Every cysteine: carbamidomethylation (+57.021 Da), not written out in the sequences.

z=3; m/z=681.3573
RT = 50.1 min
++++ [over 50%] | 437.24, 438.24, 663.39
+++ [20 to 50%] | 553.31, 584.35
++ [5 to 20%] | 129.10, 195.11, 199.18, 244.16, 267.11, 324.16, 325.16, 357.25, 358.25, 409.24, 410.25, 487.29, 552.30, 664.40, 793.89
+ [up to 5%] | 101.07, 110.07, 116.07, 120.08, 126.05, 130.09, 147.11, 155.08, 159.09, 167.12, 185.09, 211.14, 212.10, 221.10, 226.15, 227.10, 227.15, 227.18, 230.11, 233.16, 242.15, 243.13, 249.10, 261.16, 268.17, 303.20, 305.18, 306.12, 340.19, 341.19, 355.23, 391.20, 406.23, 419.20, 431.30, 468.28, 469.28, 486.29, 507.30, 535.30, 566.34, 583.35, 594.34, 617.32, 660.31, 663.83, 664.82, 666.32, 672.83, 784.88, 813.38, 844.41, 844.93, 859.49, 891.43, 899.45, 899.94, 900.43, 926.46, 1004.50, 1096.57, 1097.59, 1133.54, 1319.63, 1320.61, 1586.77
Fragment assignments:
m/z 147.11: y1
m/z 303.20: y3
m/z 431.30: y4
m/z 1004.50: y9
m/z 1133.54: y10
m/z 1319.63: y11
m/z 660.31: y11^2
m/z 1586.77: y14
m/z 793.89: y14^2
m/z 844.41: y15^2
m/z 227.18: b2
m/z 355.23: b3
m/z 129.10: y1-18
m/z 130.09: y1-17
m/z 899.45: y8-18
m/z 900.43: y8-17
m/z 784.88: y14-18^2
m/z 899.94: y16-17^2
m/z 199.18: a2
m/z 101.07: imm Q
m/z 159.09: imm W
Best hit: IIQTPGLWESENQN[Deamidated]KGVK
Confidence: low, 40%
Not ruled out: IIQTPGLWESEN[Deamidated]QNKGVK (very low, 30%); IIQTPGLWESENQ[Deamidated]NKGVK (very low, 20%)
Taxon: Homo sapiens
Observed mass: 2041.050 Da

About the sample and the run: The material is from Homo sapiens. Sample details: material: ejaculated spermatozoa. The digestion used trypsin. Fragmentation = HCD.